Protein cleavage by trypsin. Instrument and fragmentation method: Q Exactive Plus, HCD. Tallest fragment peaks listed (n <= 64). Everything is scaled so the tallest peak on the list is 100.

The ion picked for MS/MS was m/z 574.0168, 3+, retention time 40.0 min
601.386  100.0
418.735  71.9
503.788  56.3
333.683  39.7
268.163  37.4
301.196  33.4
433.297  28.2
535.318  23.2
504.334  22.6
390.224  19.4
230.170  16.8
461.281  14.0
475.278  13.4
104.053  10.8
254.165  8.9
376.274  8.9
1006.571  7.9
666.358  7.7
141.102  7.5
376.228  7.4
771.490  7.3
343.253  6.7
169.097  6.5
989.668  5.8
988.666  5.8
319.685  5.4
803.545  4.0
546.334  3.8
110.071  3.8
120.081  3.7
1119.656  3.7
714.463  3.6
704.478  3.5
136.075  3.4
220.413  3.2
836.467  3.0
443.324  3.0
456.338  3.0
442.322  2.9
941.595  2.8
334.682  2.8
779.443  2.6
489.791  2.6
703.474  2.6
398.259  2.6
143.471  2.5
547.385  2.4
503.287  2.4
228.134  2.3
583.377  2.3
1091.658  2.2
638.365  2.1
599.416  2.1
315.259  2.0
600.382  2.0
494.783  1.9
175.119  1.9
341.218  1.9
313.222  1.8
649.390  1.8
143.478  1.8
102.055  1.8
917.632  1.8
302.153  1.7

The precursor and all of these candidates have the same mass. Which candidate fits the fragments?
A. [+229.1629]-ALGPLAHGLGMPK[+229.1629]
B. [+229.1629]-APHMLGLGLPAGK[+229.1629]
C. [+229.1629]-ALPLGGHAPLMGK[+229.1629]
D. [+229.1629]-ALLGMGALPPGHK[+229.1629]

Best fit: B
Number of matched b and y ions: 1 for A, 21 for B, 2 for C and 1 for D.

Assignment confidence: 99%
Ion assignments: 601.386 (y4) | 418.735 (b6++) | 503.788 (b8++) | 333.683 (b4++) | 268.163 (b3++) | 301.196 (y4++) | 433.297 (y2) | 535.318 (b3) | 504.334 (y3) | 390.224 (b5++) | 230.170 (cleaved tag) | 475.278 (b7++) | 104.053 (imm M) | 376.274 (y1) | 1006.571 (b8) | 666.358 (b4) | 141.102 (internal-PA-CO) | 771.490 (y6) | 169.097 (internal-PA) | 110.071 (imm H) | 1119.656 (b9) | 714.463 (y5) | 836.467 (b6) | 941.595 (y8) | 779.443 (b5) | 398.259 (b2) | 228.134 (internal-GLG) | 583.377 (y4-H2O) | 1091.658 (a9) | 638.365 (a4) | 494.783 (b8-H2O++) | 341.218 (internal-LGLG) | 302.153 (internal-MLG)